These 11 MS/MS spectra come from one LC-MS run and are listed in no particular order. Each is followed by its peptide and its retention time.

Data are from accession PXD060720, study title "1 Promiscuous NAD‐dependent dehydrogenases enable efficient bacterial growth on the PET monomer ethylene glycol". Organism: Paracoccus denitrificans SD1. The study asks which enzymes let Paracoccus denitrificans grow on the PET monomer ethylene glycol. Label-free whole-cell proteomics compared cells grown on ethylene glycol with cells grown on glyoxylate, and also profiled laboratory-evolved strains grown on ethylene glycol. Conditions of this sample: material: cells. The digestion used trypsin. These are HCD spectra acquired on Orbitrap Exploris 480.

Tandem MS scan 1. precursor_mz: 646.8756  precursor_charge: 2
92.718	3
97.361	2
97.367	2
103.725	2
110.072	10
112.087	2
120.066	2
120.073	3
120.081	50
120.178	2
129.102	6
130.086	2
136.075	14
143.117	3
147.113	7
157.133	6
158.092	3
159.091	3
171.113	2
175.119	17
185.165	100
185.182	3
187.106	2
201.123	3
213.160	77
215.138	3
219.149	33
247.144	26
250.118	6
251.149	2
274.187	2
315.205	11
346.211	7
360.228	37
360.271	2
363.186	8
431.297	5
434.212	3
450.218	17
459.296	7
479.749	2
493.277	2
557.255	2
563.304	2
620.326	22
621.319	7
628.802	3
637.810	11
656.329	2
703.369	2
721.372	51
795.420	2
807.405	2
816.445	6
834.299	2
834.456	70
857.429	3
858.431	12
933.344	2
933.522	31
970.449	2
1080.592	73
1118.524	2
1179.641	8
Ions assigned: 147.113 = y1 | 363.186 = y3 | 450.218 = y4 | 563.304 = y5 | 620.326 = y6 | 721.372 = y7 | 834.456 = y8 | 933.522 = y9 | 1080.592 = y10 | 213.160 = b2 | 360.228 = b3 | 459.296 = b4 | 129.102 = y1-H2O | 130.086 = y1-NH3 | 816.445 = y8-H2O | 185.165 = a2 | 143.117 = int GL-CO | 171.113 = int GL | 201.123 = int LS | 215.138 = int IT | 219.149 = int VF-CO | 247.144 = int VF | 346.211 = int VFV | 120.081 = Imm-F
Putative peptide: IVFVITGLSSEK (0.99)
RT: 76.5 min

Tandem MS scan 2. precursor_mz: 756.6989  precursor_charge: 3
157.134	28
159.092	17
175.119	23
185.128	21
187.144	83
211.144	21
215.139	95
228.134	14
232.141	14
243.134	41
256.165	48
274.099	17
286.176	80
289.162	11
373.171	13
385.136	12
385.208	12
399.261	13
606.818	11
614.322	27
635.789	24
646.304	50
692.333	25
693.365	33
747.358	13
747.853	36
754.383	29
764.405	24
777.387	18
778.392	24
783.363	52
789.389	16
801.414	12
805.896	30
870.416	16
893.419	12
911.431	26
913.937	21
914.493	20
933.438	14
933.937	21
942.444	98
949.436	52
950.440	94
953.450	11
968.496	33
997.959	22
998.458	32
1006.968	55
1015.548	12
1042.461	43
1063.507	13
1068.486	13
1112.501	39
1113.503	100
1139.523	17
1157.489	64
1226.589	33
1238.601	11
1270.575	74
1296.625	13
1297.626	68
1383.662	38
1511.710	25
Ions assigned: 175.119 = y1 | 289.162 = y2 | 646.304 = y5 | 783.363 = y6 | 911.431 = y7 | 1042.461 = y8 | 1157.489 = y9 | 1270.575 = y10 | 635.789 = y10++ | 1383.662 = y11 | 692.333 = y11++ | 1511.710 = y12 | 805.896 = y13++ | 870.416 = y14++ | 913.937 = y15++ | 942.444 = y16++ | 1006.968 = y17++ | 1063.507 = y18++ | 256.165 = b3 | 385.208 = b4 | 747.358 = y12-H2O++ | 747.853 = y12-NH3++ | 933.438 = y16-H2O++ | 933.937 = y16-NH3++ | 997.959 = y17-H2O++ | 998.458 = y17-NH3++ | 157.134 = int AL-CO | 185.128 = int AL | 215.139 = int LE-CO | 228.134 = int VQ | 243.134 = int LE | 373.171 = int GSEV | 159.092 = Imm-W
Putative peptide: AALEGSEVQILDMQHGNWNR (0.99)
RT: 66.1 min

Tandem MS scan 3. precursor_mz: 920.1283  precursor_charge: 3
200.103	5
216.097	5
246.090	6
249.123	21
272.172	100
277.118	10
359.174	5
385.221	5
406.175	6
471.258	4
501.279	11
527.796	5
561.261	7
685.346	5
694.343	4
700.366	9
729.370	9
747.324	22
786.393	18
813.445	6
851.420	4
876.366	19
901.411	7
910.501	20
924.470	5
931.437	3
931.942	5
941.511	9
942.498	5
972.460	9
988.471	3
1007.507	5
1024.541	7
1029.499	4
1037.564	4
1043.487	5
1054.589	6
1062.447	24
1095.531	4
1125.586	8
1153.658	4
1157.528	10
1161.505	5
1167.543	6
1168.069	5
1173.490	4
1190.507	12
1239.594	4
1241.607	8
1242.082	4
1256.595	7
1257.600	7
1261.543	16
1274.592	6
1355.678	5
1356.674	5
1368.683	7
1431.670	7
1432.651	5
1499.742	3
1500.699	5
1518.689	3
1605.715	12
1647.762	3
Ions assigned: 272.172 = y2 | 561.261 = y5 | 747.324 = y7 | 876.366 = y8 | 1062.447 = y9 | 1190.507 = y10 | 1261.543 = y11 | 1518.689 = y14 | 1605.715 = y15 | 813.445 = b8 | 941.511 = b9 | 471.258 = b9++ | 1054.589 = b10 | 527.796 = b10++ | 1153.658 = b11 | 1173.490 = y10-NH3 | 924.470 = b9-NH3 | 1037.564 = b10-NH3 | 200.103 = int AQ
Putative peptide: QKLDSVAAQLVSSGLAQWEGESSDPR (0.99)
RT: 96.0 min

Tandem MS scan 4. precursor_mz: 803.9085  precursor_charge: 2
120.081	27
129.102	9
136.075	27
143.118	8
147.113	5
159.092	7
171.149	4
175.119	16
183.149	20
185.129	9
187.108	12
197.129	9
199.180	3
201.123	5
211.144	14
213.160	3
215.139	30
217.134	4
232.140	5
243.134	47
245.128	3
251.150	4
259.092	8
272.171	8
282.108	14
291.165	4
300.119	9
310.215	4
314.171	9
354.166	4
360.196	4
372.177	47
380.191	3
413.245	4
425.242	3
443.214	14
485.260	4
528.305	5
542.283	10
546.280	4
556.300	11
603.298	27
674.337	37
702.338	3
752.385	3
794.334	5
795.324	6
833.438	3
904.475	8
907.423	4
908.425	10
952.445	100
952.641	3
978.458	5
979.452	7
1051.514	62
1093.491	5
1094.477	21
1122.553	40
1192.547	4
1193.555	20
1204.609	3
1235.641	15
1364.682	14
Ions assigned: 175.119 = y1 | 232.140 = y2 | 360.196 = y3 | 546.280 = y4 | 603.298 = y5 | 674.337 = y6 | 952.445 = y8 | 1051.514 = y9 | 1122.553 = y10 | 1235.641 = y11 | 1364.682 = y12 | 243.134 = b2 | 372.177 = b3 | 485.260 = b4 | 556.300 = b5 | 354.166 = b3-H2O | 215.139 = a2 | 528.305 = a5 | 185.129 = int LA | 259.092 = int EE | 314.171 = int ELA | 443.214 = int EELA | 120.081 = Imm-F | 159.092 = Imm-W
Putative peptide: LEELAVFMAGWQGR (0.99)
RT: 97.4 min

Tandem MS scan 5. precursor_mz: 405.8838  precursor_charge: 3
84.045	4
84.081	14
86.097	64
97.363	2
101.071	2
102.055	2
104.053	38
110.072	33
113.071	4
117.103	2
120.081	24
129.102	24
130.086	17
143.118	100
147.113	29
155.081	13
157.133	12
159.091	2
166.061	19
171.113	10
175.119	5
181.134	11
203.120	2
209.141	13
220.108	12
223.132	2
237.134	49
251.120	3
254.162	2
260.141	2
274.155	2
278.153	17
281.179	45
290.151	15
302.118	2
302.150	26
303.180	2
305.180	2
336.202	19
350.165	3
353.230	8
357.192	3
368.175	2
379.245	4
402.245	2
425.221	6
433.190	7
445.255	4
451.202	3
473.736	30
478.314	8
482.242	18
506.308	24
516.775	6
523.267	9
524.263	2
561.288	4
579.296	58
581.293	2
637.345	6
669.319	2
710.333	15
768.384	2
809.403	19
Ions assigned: 147.113 = y1 | 278.153 = y2 | 425.221 = y3 | 482.242 = y4 | 579.296 = y5 | 290.151 = y5++ | 710.333 = y6 | 809.403 = y7 | 473.736 = y8++ | 523.267 = y9++ | 171.113 = b2 | 506.308 = b5 | 637.345 = b6 | 129.102 = y1-H2O | 130.086 = y1-NH3 | 260.141 = y2-H2O | 143.118 = a2 | 478.314 = a5 | 155.081 = int PG | 209.141 = int VH-CO | 237.134 = int VH | 302.150 = int PGF | 336.202 = int VHV | 368.175 = int HVM | 433.190 = int MPGF | 84.081 = Imm-K-NH3 | 86.097 = Imm-L/I | 104.053 = Imm-M | 110.072 = Imm-H | 120.081 = Imm-F
Putative peptide: GIVHVMPGFMK (0.99)
RT: 58.0 min

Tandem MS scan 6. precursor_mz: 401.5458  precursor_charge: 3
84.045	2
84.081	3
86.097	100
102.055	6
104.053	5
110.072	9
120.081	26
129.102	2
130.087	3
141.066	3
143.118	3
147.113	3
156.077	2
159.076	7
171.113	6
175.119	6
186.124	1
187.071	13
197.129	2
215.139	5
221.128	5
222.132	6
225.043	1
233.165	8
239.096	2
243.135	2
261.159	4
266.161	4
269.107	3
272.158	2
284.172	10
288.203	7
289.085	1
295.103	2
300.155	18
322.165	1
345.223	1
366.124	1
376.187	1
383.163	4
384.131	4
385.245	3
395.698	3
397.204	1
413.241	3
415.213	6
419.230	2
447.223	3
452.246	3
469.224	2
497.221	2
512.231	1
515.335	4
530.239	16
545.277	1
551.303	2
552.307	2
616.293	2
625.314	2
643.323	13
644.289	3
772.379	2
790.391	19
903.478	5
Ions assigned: 147.113 = y1 | 284.172 = y2 | 415.213 = y3 | 530.239 = y4 | 643.323 = y5 | 322.165 = y5++ | 790.391 = y6 | 395.698 = y6++ | 903.478 = y7 | 452.246 = y7++ | 545.277 = y9++ | 171.113 = b2 | 300.155 = b3 | 413.241 = b4 | 129.102 = y1-H2O | 130.087 = y1-NH3 | 266.161 = y2-H2O | 397.204 = y3-H2O | 512.231 = y4-H2O | 625.314 = y5-H2O | 772.379 = y6-H2O | 143.118 = a2 | 272.158 = a3 | 385.245 = a4 | 159.076 = int GE-CO | 187.071 = int GE | 215.139 = int EI-CO | 233.165 = int IF-CO | 243.135 = int EI | 261.159 = int IF | 269.107 = int MH | 376.187 = int FID | 384.131 = int DMH | 447.223 = int GEIF | 497.221 = int IDMH | 84.045 = Imm-E-H2O | 84.081 = Imm-K-NH3 | 86.097 = Imm-L/I | 102.055 = Imm-E | 104.053 = Imm-M | 110.072 = Imm-H | 120.081 = Imm-F
Putative peptide: LGEIFIDMHK (0.99)
RT: 58.3 min

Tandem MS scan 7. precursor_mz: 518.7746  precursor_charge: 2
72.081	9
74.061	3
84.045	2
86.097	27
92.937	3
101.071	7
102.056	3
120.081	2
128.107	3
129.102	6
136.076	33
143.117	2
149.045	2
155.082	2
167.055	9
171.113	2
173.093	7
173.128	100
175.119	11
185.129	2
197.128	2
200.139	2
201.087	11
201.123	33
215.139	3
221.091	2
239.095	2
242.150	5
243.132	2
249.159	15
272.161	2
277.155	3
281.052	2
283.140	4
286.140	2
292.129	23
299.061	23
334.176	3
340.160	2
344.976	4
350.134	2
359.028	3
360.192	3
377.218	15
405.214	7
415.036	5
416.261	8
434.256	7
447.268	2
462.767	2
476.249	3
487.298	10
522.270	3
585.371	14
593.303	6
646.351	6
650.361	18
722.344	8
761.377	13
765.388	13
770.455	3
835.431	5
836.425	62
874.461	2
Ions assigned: 175.119 = y1 | 416.261 = y4 | 487.298 = y5 | 650.361 = y6 | 765.388 = y7 | 836.425 = y8 | 201.123 = b2 | 272.161 = b3 | 74.061 = a1 | 173.128 = a2 | 143.117 = int VA-CO | 171.113 = int VA | 185.129 = int AL | 242.150 = int GAL | 286.140 = int VAD | 292.129 = int YAG | 350.134 = int ADY | 72.081 = Imm-V | 86.097 = Imm-L/I | 136.076 = Imm-Y
Putative peptide: TVADYAGALR (0.99)
Apparently also in the isolation window: YLDGLTAER [z=2] - 277.155 = b2 | 476.249 = y4 | 646.351 = y6 | 761.377 = y7 | 874.461 = y8
RT: 36.8 min

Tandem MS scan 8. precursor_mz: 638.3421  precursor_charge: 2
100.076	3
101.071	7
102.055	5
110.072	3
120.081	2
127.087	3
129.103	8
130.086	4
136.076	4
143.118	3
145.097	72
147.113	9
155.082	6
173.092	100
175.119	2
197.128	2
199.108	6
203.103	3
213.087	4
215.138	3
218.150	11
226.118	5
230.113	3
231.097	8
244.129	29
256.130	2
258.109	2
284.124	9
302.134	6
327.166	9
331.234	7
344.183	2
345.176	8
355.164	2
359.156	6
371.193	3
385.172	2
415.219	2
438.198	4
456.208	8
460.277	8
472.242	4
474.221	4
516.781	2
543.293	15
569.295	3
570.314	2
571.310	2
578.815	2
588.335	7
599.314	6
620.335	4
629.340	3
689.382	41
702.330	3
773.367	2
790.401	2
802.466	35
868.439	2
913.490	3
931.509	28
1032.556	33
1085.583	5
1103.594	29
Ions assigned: 147.113 = y1 | 218.150 = y2 | 331.234 = y3 | 460.277 = y4 | 588.335 = y5 | 689.382 = y6 | 802.466 = y7 | 931.509 = y8 | 1032.556 = y9 | 516.781 = y9++ | 1103.594 = y10 | 173.092 = b2 | 244.129 = b3 | 345.176 = b4 | 474.221 = b5 | 129.103 = y1-H2O | 130.086 = y1-NH3 | 571.310 = y5-NH3 | 1085.583 = y10-H2O | 543.293 = y10-H2O++ | 578.815 = y11-H2O++ | 155.082 = b2-H2O | 226.118 = b3-H2O | 327.166 = b4-H2O | 456.208 = b5-H2O | 569.295 = b6-H2O | 145.097 = a2 | 629.340 = precursor-H2O++ | 197.128 = int IT-H2O | 203.103 = int TE-CO | 213.087 = int TE-H2O | 215.138 = int IT | 230.113 = int TQ | 231.097 = int TE | 258.109 = int QE | 284.124 = int ATE-H2O | 302.134 = int ATE | 344.183 = int TEI | 359.156 = int TQE | 371.193 = int QEL | 415.219 = int ATEI | 472.242 = int EITQ | 101.071 = Imm-Q | 102.055 = Imm-E
Putative peptide: TAATEITQELAK (0.99)
RT: 46.9 min

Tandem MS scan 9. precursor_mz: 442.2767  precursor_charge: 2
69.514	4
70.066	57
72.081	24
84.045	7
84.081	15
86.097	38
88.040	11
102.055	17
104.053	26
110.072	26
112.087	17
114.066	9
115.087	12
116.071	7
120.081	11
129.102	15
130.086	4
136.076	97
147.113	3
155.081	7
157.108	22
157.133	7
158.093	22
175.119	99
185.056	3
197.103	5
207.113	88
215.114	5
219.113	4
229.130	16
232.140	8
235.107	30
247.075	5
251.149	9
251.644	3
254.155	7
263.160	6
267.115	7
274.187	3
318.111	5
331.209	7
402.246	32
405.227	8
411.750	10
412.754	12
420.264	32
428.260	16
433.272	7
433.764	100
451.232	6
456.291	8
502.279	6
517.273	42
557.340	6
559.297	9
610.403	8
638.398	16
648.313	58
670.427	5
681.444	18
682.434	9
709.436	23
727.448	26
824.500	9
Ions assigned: 175.119 = y1 | 456.291 = y4 | 557.340 = y5 | 670.427 = y6 | 727.448 = y7 | 428.260 = b4 | 263.160 = b5++ | 638.398 = b6 | 709.436 = b7 | 157.108 = y1-H2O | 158.093 = y1-NH3 | 229.130 = y2-NH3 | 197.103 = b2-NH3 | 254.155 = b5-H2O++ | 610.403 = a6 | 681.444 = a7 | 433.272 = precursor-H2O++ | 433.764 = precursor-NH3++ | 70.066 = Imm-P | 86.097 = Imm-L/I | 112.087 = Imm-R-NH3
Putative peptide: RGLTPLAR (0.99)
Apparently also in the isolation window: AYMDAVGR [z=2] - 232.140 = y2 | 235.107 = b2 | 331.209 = y3 | 402.246 = y4 | 517.273 = y5 | 648.313 = y6
RT: 23.1 min

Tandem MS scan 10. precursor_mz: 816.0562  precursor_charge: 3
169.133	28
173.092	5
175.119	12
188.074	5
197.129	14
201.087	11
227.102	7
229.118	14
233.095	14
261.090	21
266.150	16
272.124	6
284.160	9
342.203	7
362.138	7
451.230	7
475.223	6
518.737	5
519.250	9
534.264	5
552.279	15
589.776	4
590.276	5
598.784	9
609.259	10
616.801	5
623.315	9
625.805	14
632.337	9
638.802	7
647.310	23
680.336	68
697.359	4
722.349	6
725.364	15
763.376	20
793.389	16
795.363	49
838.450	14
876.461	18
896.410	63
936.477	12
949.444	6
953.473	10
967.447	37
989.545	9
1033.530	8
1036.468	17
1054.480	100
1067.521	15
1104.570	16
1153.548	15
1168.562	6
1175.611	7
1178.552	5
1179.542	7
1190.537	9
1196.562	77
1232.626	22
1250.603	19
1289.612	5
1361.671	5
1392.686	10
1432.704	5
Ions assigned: 175.119 = y1 | 451.230 = y3 | 552.279 = y4 | 623.315 = y5 | 680.336 = y6 | 795.363 = y7 | 896.410 = y8 | 967.447 = y9 | 1054.480 = y10 | 1153.548 = y11 | 1250.603 = y12 | 625.805 = y12++ | 261.090 = b2 | 362.138 = b3 | 475.223 = b4 | 725.364 = b6 | 838.450 = b7 | 953.473 = b8 | 1067.521 = b9 | 534.264 = b9++ | 1196.562 = b10 | 598.784 = b10++ | 647.310 = b11++ | 1392.686 = b12 | 949.444 = y9-H2O | 1036.468 = y10-H2O | 518.737 = y10-H2O++ | 616.801 = y12-H2O++ | 1178.552 = b10-H2O | 1179.542 = b10-NH3 | 589.776 = b10-H2O++ | 590.276 = b10-NH3++ | 638.802 = b11-NH3++ | 233.095 = a2 | 1168.562 = a10 | 169.133 = int PV-CO | 173.092 = int AT | 197.129 = int PV | 227.102 = int EP | 229.118 = int ID | 266.150 = int PVS-H2O | 284.160 = int PVS
Putative peptide: METLLHIDNEPVSATDGATFER (0.99)
RT: 66.9 min

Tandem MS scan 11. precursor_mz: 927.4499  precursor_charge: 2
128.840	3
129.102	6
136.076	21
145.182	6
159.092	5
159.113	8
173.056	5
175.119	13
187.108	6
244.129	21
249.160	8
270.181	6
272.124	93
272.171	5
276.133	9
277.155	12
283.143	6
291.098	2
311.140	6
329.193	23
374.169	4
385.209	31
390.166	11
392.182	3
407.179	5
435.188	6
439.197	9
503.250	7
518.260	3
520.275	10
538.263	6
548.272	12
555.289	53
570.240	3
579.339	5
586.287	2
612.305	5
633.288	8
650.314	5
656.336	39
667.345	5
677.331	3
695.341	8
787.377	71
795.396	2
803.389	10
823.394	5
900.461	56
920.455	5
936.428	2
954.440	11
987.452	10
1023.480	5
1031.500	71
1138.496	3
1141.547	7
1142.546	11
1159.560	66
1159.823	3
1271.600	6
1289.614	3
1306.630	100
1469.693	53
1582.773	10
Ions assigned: 175.119 = y1 | 272.171 = y2 | 329.193 = y3 | 555.289 = y5 | 656.336 = y6 | 787.377 = y7 | 900.461 = y8 | 1031.500 = y9 | 1159.560 = y10 | 1306.630 = y11 | 1469.693 = y12 | 1582.773 = y13 | 173.056 = b2 | 272.124 = b3 | 385.209 = b4 | 548.272 = b5 | 695.341 = b6 | 823.394 = b7 | 954.440 = b8 | 538.263 = y5-NH3 | 1141.547 = y10-H2O | 1289.614 = y11-NH3 | 677.331 = b6-H2O | 936.428 = b8-H2O | 244.129 = a3 | 520.275 = a5 | 667.345 = a6 | 249.160 = int LY-CO | 270.181 = int GVL | 276.133 = int FQ | 277.155 = int LY | 283.143 = int YF-CO | 311.140 = int YF | 439.197 = int YFQ | 570.240 = int YFQM | 136.076 = Imm-Y
Putative peptide: DGVLYFQMIMTPEGPR (0.99)
RT: 99.1 min